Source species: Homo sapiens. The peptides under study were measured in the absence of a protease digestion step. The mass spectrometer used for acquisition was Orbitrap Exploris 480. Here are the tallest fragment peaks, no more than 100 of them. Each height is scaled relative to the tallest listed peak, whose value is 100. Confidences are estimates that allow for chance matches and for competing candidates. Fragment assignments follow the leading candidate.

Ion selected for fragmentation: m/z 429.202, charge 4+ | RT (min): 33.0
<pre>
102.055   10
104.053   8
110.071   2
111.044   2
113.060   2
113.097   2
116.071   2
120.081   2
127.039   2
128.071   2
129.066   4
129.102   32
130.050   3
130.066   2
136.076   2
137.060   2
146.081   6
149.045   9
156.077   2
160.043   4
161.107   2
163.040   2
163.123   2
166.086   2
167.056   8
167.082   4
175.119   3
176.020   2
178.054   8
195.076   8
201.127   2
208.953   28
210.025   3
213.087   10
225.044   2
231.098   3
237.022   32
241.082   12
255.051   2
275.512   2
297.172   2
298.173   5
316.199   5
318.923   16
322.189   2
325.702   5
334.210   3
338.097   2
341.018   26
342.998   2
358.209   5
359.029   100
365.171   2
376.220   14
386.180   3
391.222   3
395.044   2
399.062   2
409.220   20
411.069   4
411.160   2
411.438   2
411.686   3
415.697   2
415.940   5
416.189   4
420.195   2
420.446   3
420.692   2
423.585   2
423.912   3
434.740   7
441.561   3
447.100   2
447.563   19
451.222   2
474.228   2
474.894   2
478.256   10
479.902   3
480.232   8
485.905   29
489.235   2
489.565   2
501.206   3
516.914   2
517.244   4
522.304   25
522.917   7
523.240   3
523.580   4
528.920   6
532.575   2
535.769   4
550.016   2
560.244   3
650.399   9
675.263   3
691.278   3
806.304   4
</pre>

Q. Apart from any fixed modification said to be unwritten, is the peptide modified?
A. No reportable modification.

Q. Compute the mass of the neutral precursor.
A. A neutral mass of 1712.779 Da follows from (m/z − 1.00728) × 4.

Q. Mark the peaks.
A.
175.119: y1
322.189: y2
409.220: y3
522.304: y4
650.399: y5
325.702: y5++
391.222: y6++
434.740: y7++
478.256: y8++
535.769: y9++
447.563: y11+++
485.905: y12+++
528.920: y13+++
241.082: b2-H2O
102.055: a1
231.098: a2
386.180: int DNR
501.206: int DNRD
104.053: Imm-M
120.081: Imm-F

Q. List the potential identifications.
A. EEDNRDSSMKLSFR 0.99

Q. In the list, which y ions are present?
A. y1, y2, y3, y4, y5, y6, y7, y8, y9, y11, y12 and y13.

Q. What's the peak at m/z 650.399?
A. The m/z 650.399 peak is y5, meaning the last 5 residues (KLSFR), charge 1+.

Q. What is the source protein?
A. Chromogranin-A (CHGA, P10645), residues 364 to 377.